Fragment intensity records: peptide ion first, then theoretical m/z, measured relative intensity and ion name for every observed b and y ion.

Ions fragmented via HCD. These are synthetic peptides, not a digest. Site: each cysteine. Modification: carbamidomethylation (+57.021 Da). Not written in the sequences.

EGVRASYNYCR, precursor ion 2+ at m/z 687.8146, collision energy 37
175.119 79 y1
187.071 26 b2
335.150 8 y2
442.241 20 b4
498.213 27 y3
600.310 10 b6
612.256 29 y4
623.293 93 y10^2
763.373 20 b7
775.319 19 y5
862.351 72 y6
877.416 49 b8
933.388 100 y7
1040.480 25 b9

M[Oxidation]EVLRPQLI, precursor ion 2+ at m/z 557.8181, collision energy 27
132.102 23 y1
245.186 21 y2
277.085 47 b2
371.699 1 b6^2
376.154 65 b3
419.779 1 y7^2
435.729 47 b7^2
470.297 27 y4
489.238 8 b4
492.271 67 b8^2
626.398 42 y5
645.339 37 b5
739.482 100 y6
838.551 81 y7
870.450 41 b7
967.594 18 y8
983.534 26 b8

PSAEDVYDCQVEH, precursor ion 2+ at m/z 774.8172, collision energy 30
156.077 100 y1
185.092 59 b2
256.129 36 b3
285.119 35 y2
384.188 16 y3
385.172 66 b4
500.199 92 b5
512.246 13 y4
599.267 31 b6
672.277 41 y5
787.304 54 y6
877.357 19 b8
950.367 97 y7
1049.436 32 y8
1164.463 43 y9
1165.447 39 b10
1293.505 16 y10
1364.542 41 y11
1451.574 31 y12

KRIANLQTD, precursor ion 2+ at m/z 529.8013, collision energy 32
134.045 19 y1
235.092 75 y2
285.203 8 b2
292.187 4 b5^2
348.729 24 b6^2
363.151 4 y3
398.287 3 b3
412.759 28 b7^2
463.283 11 b8^2
469.325 13 b4
583.367 44 b5
696.452 65 b6
824.510 100 b7
930.500 3 y8

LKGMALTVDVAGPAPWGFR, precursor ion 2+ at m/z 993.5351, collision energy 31
175.119 23 y1
242.186 22 b2
299.208 12 b3
379.209 11 y3
430.248 9 b4
501.285 35 b5
529.283 14 y10^2
565.288 2 y4
614.369 44 b6
662.341 40 y5
715.417 24 b7
814.486 18 b8
830.431 44 y7
887.452 100 y8
929.512 28 b9
936.993 27 y18^2
958.489 96 y9
1028.581 21 b10
1057.558 64 y10
1099.618 13 b11
1156.639 9 b12
1172.585 91 y11
1271.653 60 y12
1324.729 3 b14
1372.701 92 y13
1485.785 39 y14
1556.822 26 y15
1744.884 14 y17

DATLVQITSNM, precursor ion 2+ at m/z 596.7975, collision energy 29
150.058 100 y1
187.071 33 b2
264.101 65 y2
288.119 73 b3
351.133 27 y3
401.203 73 b4
452.181 54 y4
500.271 56 b5
565.265 22 y5
628.330 35 b6
693.324 36 y6
741.414 37 b7
792.392 15 y7
842.462 17 b8

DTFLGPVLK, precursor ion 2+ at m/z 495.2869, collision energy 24
147.113 6 y1
217.082 31 b2
260.197 6 y2
364.150 23 b3
387.250 25 y7^2
437.773 2 y8^2
456.318 9 y4
477.234 5 b4
513.340 100 y5
534.256 2 b5
626.424 70 y6
773.492 66 y7

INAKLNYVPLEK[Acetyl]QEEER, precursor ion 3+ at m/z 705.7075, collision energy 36
175.119 15 y1
228.134 12 b2
299.171 10 b3
304.162 9 y2
409.232 2 b7^2
427.266 2 b4
430.709 2 y6^2
433.204 10 y3
540.350 3 b5
562.247 13 y4
600.299 18 y9^2
654.393 12 b6
690.305 18 y5
817.457 29 b7
860.411 29 y6
916.525 10 b8
989.453 37 y7
1102.537 22 y8
1199.590 100 y9

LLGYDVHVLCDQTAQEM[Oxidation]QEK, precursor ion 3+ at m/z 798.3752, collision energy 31
147.113 25 y1
227.175 100 b2
276.155 13 y2
284.197 28 b3
404.214 18 y3
404.679 4 y6^2
551.249 43 y4
562.287 6 b5
643.316 36 b11^2
661.356 4 b6
680.292 46 y5
757.869 3 b13^2
808.351 54 y6
866.885 25 y14^2
897.483 31 b8
916.419 44 y15^2
973.933 7 y16^2
980.435 46 y8
1083.975 73 y18^2
1108.494 21 y9
1140.517 18 y19^2
1170.598 4 b10
1223.521 17 y10
1285.625 10 b11
1383.552 22 y11
1413.683 7 b12
1496.636 32 y12
1595.704 12 y13
1732.763 4 y14

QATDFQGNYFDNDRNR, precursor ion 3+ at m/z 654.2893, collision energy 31
175.119 22 y1
200.103 11 b2
223.135 10 y3^2
289.162 7 y2
301.151 2 b3
337.670 31 y5^2
395.184 7 y6^2
445.263 17 y3
468.718 6 y7^2
550.249 10 y8^2
607.271 11 y9^2
635.782 100 y10^2
674.333 13 y5
691.305 48 b6
699.811 42 y11^2
773.345 80 y12^2
830.859 31 y13^2
881.382 61 y14^2
916.901 14 y15^2
936.428 2 y7

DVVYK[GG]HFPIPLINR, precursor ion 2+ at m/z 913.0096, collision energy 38
175.119 12 y1
215.103 30 b2
289.162 3 y2
314.171 18 b3
402.246 4 y3
612.383 28 y5
725.467 5 y6
822.520 100 y7
856.431 6 b6
969.588 48 y8
1003.500 5 b7
1106.647 47 y9
1348.785 8 y10
1511.848 7 y11